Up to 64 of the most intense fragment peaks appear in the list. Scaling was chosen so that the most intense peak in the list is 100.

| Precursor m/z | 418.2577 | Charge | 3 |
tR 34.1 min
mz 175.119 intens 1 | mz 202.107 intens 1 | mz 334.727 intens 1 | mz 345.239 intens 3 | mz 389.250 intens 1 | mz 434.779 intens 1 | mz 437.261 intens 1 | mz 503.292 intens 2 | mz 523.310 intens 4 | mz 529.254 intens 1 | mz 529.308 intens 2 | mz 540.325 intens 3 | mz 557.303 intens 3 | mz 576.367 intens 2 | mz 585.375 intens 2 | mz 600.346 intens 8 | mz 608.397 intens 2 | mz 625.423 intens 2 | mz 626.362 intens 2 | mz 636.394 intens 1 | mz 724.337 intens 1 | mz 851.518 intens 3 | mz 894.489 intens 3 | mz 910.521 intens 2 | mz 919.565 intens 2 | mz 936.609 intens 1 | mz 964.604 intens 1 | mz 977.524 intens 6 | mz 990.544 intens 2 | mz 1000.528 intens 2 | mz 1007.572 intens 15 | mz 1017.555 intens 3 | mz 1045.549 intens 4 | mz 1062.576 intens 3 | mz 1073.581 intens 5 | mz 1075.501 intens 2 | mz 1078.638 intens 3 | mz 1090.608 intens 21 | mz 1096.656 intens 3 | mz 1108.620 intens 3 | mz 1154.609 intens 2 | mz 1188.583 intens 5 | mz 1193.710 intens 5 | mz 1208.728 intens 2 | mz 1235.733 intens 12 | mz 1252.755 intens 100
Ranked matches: {"RLRNLPTINR": "probable, 90%"}
Modified residues: none
Elemental formula: C53H97N21O14
Monoisotopic mass: 1251.7524 Da
Bonds covered: 6 of 9
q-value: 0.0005
Protein match: Galectin-9 (LGALS9, O00182)
Observed mass: 1251.751 Da
Residues the ladder does not order: L2-L5
Peak labels: 175.119 [y1 +R], 503.292 [y4 +TIN], 600.346 [y5 +P], 1096.656 [y9], 851.518 [b7], 964.604 [b8 +I], 1078.638 [b9 +N], 523.310 [b4-NH3], 636.394 [b5-NH3], 936.609 [a8], 1252.755 [parent]

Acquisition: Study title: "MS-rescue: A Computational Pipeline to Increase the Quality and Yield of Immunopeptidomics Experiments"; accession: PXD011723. The material is from Homo sapiens. A protease was not used on the sample before the peptides were measured. MS/MS acquired on Orbitrap Fusion Lumos.